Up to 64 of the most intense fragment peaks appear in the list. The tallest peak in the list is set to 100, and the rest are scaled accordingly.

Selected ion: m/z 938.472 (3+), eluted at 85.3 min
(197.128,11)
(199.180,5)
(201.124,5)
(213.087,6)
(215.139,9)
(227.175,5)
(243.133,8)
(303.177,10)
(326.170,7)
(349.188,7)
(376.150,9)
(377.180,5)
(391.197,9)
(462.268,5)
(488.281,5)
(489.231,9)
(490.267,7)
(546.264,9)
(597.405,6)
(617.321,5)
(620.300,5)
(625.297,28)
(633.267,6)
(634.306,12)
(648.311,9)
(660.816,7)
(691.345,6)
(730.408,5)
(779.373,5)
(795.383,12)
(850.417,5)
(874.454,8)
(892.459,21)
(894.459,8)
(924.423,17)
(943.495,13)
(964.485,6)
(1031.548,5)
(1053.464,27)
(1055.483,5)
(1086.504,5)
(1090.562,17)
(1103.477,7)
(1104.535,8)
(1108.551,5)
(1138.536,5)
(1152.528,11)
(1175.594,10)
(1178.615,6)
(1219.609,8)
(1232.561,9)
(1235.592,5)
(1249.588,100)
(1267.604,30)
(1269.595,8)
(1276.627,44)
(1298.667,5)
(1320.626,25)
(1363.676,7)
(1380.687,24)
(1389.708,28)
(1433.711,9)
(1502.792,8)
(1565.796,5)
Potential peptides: {"ELMNYKIPDYIIAPVEEFC(+57.02)NNIK": "confident"}
Molecular formula: C128H197N29O38S2; Theoretical neutral mass: 2812.3816 Da; Intensity explained: 61%; Bond coverage: 14 of 22; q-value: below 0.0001; Source protein: Apolipophorins (100120378, A0A7M7G5E8); Residues: 2666-2688; Species: Nasonia vitripennis; Precursor neutral mass: 2812.394 Da
Interpreted peaks: int. PV 197.128, int. II-28 199.180, int. PD 213.087, a2 215.139, int. II 227.175, b2 243.133, int. IPD 326.170, int. PDY 376.150, y4 488.281, int. IPDY 489.231, y10^2 625.297, b5-18 633.267, b10^2 634.306, y5 648.311, y11^2 660.816, b6 779.373, y6 795.383, b7-18 874.454, b7 892.459, y7 924.423, y8 1053.464, b9 1104.535, y9 1152.528, y10-17 1232.561, y10 1249.588, b10 1267.604, y11 1320.626, b11-17 1363.676, b11 1380.687, y12 1433.711

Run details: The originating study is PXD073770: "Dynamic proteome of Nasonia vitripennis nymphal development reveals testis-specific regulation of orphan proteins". This one is from Nasonia vitripennis. The proteins were cleaved with trypsin. Measured on Q Exactive HF.